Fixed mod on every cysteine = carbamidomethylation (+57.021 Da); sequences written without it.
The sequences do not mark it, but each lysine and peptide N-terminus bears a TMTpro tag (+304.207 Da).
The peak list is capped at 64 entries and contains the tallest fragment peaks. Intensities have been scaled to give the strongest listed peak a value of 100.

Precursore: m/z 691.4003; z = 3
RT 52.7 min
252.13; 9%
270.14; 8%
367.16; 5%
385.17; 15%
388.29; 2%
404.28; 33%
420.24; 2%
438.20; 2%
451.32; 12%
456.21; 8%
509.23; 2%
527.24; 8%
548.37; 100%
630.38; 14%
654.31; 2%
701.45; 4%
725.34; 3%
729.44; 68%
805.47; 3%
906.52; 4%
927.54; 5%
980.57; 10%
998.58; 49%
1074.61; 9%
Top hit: VPEVPTAPATDAAPK
Posterior probability: 99%
Mods: only the fixed ones
Elemental formula: C81[13C]14H156N18[15N]4O28
Theoretical neutral mass: 2071.1811 Da
Precursor mass error: -1.0 ppm
Species: Homo sapiens
Interpreted peaks:
m/z 548.37: y2
m/z 729.44: b4
m/z 998.58: b7
m/z 404.28: b1
m/z 385.17: internal PATD
m/z 630.38: b3
m/z 451.32: y1
m/z 980.57: b7-H2O
m/z 1074.61: y8
m/z 252.13: internal PTA-H2O
m/z 270.14: internal PTA
m/z 527.24: internal PATDAA
m/z 927.54: b6
m/z 906.52: y6
m/z 701.45: a4
m/z 805.47: y5

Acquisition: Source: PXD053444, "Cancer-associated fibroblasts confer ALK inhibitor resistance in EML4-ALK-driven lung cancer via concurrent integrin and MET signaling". The sample is from Homo sapiens. Sample conditions: run type: fraction series; extract: whole proteome (no phospho-enrichment); tmt channels: vehicle (DMSO) or ALK inhibitor (AL1), monoculture or coculture with fibroblasts, 4 replicates each; fraction: 12. The proteins were cleaved with trypsin. Instrument = Q Exactive.